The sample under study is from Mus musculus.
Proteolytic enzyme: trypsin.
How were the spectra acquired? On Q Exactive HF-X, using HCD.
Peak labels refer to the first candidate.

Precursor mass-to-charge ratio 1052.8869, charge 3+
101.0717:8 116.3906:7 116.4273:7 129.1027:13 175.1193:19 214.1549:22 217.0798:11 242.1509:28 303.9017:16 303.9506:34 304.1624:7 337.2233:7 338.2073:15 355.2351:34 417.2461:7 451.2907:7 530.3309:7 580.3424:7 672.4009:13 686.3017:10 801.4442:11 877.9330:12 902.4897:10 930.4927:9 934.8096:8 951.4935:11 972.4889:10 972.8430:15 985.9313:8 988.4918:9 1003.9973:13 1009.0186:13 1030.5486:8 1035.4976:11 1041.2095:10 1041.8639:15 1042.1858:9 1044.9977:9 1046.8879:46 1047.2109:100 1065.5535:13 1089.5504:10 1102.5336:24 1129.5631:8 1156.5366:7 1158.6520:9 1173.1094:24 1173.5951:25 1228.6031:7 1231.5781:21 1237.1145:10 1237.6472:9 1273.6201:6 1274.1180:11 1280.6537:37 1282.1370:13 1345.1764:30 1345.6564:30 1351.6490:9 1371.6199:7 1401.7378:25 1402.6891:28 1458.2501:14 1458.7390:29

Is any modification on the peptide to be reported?
None.

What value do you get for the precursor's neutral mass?
3155.639 Da; that is (m/z − 1.00728) times 3.

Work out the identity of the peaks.
175.1193 [y1]; 902.4897 [y8]; 1030.5486 [y9]; 1158.6520 [y10]; 951.4935 [y17 2+]; 1009.0186 [y18 2+]; 1065.5535 [y19 2+]; 1129.5631 [y20 2+]; 1173.1094 [y21 2+]; 1237.1145 [y22 2+]; 1280.6537 [y23 2+]; 1345.1764 [y24 2+]; 934.8096 [y25 3+]; 1458.2501 [y26 2+]; 242.1509 [b2]; 355.2351 [b3]; 1228.6031 [y22-NH3 2+]; 337.2233 [b3-H2O]; 338.2073 [b3-NH3]; 451.2907 [b4-NH3]; 580.3424 [b5-NH3]; 1237.6472 [b11-H2O]; 101.0717 [a1]; 214.1549 [a2]; 1046.8879 [p-H2O 3+]; 1047.2109 [p-NH3 3+]

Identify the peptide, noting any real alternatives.
  QLLLESQSQLDEAKSEAQKQSDELALVR (99%)